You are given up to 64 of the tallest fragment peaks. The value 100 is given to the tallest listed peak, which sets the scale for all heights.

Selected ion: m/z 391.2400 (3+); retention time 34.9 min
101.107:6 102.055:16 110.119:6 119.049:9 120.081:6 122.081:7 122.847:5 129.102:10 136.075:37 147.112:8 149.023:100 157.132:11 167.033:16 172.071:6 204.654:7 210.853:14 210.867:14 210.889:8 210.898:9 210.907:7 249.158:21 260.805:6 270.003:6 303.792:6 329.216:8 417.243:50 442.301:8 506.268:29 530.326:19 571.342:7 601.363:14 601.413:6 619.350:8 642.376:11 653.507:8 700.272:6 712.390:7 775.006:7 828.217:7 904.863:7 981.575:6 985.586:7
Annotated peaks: 147.112 = y1 +K; 417.243 = y4 +GNV; 530.326 = y5 +L; 601.363 = y6 +A; 329.216 = b3 +KTV; 442.301 = b4 +L; 571.342 = b5 +E; 642.376 = b6 +A; 129.102 = y1-H2O; 712.390 = y7-H2O; 101.107 = a1; 102.055 = imm E
Best match: KTVLEALGNVK
Match confidence: very high, 99%
Other possibilities: none found
PTMs: none; Molecular formula: C52H94N14O16; Calculated mass: 1170.6972 Da; Precursor mass error: +0.8 ppm; Explained intensity: 30%; Bond coverage: 6 of 10; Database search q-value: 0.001; Cleavage: one end was not made by the enzyme; Order not fixed by the main ion series: K1-V3, G8-V10

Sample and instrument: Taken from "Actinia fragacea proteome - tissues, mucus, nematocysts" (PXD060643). The origin of the sample is Actinia fragacea. The enzyme used for digestion was trypsin. Analysis was carried out on Q Exactive HF.